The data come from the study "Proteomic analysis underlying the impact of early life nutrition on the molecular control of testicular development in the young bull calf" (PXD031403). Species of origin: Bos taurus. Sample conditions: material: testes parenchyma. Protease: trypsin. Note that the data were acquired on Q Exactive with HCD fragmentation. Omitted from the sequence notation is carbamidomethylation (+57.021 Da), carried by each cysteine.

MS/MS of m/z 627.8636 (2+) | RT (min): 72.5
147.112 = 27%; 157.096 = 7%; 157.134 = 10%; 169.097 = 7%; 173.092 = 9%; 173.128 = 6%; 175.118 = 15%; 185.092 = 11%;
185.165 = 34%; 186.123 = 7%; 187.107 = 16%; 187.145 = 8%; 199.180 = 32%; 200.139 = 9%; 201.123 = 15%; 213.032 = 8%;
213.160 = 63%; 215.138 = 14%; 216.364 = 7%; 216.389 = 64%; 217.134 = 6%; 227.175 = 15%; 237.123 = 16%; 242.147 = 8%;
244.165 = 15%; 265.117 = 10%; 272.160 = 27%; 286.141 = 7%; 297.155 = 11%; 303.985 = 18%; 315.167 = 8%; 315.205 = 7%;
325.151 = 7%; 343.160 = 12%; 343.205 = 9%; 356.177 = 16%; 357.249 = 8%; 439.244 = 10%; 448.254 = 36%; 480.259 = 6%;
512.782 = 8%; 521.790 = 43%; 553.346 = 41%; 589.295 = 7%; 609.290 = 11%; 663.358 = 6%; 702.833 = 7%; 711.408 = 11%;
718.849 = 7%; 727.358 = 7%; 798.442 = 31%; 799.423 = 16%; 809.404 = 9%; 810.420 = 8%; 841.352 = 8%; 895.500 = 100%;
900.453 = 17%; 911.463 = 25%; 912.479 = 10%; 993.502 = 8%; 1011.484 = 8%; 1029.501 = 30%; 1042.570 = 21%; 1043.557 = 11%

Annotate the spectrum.
157.096 = int(PS-28); 169.097 = int(PA); 175.118 = y1; 185.092 = int(PS); 185.165 = a2; 213.160 = b2; 343.160 = int(PSGT); 343.205 = y3; 439.244 = y9-18^2; 448.254 = y9^2; 512.782 = y10-18^2; 521.790 = y10^2; 553.346 = y5; 711.408 = y7; 798.442 = y8; 799.423 = b8; 895.500 = y9; 1042.570 = y10

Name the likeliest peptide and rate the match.
VLFPSGTPLPAR
Conf.: near certain, 99%

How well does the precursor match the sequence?
Taking 627.8639 as the calculated m/z, the error equals -0.4 ppm.

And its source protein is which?
Heat shock 70 kDa protein 14 (HSPA14, Q2YDD0), residues 414 to 425.